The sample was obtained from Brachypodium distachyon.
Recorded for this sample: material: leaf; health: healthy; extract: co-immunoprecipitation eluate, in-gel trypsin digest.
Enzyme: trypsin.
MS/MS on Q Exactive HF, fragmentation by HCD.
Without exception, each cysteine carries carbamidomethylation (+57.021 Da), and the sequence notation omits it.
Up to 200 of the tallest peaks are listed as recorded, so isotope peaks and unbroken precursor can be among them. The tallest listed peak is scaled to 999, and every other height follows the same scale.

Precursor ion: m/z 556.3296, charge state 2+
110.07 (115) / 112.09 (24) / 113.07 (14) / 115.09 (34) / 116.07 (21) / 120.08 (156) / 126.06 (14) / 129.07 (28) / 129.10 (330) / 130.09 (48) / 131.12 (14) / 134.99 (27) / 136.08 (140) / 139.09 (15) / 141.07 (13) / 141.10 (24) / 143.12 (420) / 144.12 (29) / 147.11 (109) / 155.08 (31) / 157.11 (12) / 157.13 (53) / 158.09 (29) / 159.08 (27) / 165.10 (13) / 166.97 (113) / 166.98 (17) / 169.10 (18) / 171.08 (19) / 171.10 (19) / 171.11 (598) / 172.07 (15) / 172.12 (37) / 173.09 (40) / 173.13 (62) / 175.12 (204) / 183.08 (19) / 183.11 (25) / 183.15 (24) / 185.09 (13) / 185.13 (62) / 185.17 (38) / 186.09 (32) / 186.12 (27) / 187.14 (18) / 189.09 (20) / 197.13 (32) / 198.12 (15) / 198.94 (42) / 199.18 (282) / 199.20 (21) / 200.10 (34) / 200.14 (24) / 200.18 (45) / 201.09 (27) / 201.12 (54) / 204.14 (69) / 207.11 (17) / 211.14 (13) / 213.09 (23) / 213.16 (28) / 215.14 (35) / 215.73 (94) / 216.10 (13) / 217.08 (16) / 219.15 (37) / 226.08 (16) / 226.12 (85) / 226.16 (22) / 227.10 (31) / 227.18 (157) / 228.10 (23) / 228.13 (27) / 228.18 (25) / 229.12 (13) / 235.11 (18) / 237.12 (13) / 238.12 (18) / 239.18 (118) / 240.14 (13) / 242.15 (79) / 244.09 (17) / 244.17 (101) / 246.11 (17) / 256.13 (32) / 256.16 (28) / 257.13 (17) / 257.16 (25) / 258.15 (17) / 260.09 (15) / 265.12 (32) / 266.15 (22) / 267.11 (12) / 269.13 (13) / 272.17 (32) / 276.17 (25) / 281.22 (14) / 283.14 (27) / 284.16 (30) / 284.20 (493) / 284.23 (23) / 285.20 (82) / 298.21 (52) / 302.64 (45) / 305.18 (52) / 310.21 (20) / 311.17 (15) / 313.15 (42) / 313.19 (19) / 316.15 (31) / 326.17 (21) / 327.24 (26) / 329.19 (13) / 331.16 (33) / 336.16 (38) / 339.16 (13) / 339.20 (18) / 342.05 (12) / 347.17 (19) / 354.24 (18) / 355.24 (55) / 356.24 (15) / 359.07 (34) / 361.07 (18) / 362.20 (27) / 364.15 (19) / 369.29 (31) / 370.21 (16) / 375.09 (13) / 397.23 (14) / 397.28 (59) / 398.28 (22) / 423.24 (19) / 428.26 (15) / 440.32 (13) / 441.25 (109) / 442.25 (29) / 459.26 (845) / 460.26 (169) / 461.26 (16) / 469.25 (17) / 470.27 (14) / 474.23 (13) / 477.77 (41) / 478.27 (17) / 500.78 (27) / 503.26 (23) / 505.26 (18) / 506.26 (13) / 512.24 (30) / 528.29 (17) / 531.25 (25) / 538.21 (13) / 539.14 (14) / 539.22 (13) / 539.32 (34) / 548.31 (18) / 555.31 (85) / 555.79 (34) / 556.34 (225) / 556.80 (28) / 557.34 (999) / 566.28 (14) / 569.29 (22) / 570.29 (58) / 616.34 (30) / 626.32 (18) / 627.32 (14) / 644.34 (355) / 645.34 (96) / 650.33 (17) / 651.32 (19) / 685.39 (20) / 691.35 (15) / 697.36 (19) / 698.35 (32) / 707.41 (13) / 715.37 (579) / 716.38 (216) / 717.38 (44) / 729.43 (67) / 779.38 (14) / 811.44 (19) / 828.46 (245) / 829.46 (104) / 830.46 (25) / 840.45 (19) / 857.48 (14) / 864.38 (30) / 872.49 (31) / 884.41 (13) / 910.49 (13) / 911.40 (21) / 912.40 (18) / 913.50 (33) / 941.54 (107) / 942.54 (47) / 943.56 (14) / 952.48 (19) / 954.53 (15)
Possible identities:
1. AVLLAGQPGTGK (firm, 99%)
Modified residues: none; Monoisotopic mass: 1110.6397 Da; Precursor mass error: +4.4 ppm; Explained intensity: 56%; Source protein: RuvB-like helicase (LOC100840397, I1GT06); Position in protein: 69-80; Observed mass: 1110.645 Da; Residues the ladder does not order: A1-V2, G6-Q7
Identified fragments:
mz,ion
147.11,y1
204.14,y2
305.18,y3
362.20,y4
459.26,y5
644.34,y7
715.37,y8
828.46,y9
941.54,y10
171.11,b2
284.20,b3
397.28,b4
129.10,y1-H2O
130.09,y1-NH3
186.12,y2-H2O
441.25,y5-H2O
570.29,y6-NH3
697.36,y8-H2O
698.35,y8-NH3
811.44,y9-NH3
143.12,a2
369.29,a4
129.07,internal-AG
141.07,internal-GT-H2O
155.08,internal-PG
157.13,internal-LA-CO
158.09,internal-GQ-CO
159.08,internal-GT
185.13,internal-LA
185.17,internal-VL-CO
186.09,internal-GQ
198.12,internal-QP-CO
199.18,internal-LL-CO
213.16,internal-VL
216.10,internal-GTG
226.12,internal-QP
227.18,internal-LL
242.15,internal-LAG
256.13,internal-PGT
257.13,internal-AGQ
298.21,internal-LLA
313.15,internal-PGTG
355.24,internal-LLAG
370.21,internal-LAGQ
144.12,a2 isotope
172.12,b2 isotope
228.18,internal-LL isotope
285.20,b3 isotope
356.24,internal-LLAG isotope
442.25,y5-H2O isotope
460.26,y5 isotope
645.34,y7 isotope
716.38,y8 isotope
717.38,y8 2nd isotope
829.46,y9 isotope
942.54,y10 isotope